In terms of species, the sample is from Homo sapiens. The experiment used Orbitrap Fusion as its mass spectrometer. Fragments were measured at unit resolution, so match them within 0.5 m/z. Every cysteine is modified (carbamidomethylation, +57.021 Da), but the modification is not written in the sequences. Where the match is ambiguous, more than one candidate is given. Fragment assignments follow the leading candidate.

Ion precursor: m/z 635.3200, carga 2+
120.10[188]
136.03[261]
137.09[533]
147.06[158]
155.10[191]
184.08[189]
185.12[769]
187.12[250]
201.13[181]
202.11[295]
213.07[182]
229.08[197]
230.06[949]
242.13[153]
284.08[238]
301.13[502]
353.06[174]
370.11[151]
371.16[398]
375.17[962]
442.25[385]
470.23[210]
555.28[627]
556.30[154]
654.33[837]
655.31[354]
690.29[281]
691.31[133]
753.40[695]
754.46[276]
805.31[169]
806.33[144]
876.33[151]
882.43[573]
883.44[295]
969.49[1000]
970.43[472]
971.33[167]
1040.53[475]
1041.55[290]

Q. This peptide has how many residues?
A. Length: 12 residues.

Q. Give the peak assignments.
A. y1 185.12; y3 371.16; y4 442.25; y5 555.28; y6 654.33; y7 753.40; y8 882.43; y9 969.49; y10 1040.53; b2 230.06; b3 301.13; y3-H2O 353.06; b2-NH3 213.07; b3-NH3 284.08; b4-H2O 370.11; a2 202.11; y5 isotope 556.30; y6 isotope 655.31; y7 isotope 754.46; y8 isotope 883.44; y9 isotope 970.43; y10 isotope 1041.55

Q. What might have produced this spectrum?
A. NDASEVVLAGER[Label:13C(6)15N(4)] (99%)